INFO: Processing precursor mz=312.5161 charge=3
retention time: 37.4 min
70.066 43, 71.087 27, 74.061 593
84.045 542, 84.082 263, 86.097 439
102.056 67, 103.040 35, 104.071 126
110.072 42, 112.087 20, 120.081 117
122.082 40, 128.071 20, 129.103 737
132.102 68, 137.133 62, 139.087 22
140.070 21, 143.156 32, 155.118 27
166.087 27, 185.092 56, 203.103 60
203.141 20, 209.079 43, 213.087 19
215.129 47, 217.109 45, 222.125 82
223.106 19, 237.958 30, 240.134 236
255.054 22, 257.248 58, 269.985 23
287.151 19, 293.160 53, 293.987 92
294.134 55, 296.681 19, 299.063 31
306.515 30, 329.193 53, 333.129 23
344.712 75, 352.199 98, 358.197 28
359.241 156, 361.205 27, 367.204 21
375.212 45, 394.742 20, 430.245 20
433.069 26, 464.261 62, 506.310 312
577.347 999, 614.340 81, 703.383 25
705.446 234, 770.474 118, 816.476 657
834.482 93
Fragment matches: 132.102 = y1 +I, 203.141 = y2 +A, 359.241 = y3 +R, 506.310 = y4 +F, 577.347 = y5 +A, 705.446 = y6 +K, 834.482 = y7 +E, 367.204 = b6++, 344.712 = y6-NH3++, 816.476 = y7-H2O, 213.087 = b2-H2O, 358.197 = b6-H2O++, 74.061 = a1, 203.103 = a2, 306.515 = p-H2O+++, 375.212 = internal AFR, 84.045 = Imm-E-H2O, 84.082 = Imm-K-NH3, 86.097 = Imm-L/I, 102.056 = Imm-E, 112.087 = Imm-R-NH3, 120.081 = Imm-F
Interpretation: TEKAFRAI (99%)
Formula: C42H70N12O12 | Mass error: +3.0 ppm | Matched intensity: 64% | Bonds covered: 7 of 7 | Source protein: Coiled-coil domain-containing protein 112 (CCDC112, Q8NEF3) | Precursor neutral mass: 934.526 Da | Order not fixed by the main ion series: none

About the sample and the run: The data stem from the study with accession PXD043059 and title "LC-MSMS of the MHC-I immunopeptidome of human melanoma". Sample source (organism): Homo sapiens. Sample details: extract: MHC class I immunoprecipitated peptides. The peptides went into the measurement without being digested by a protease. Instrument for these spectra: orbitrap.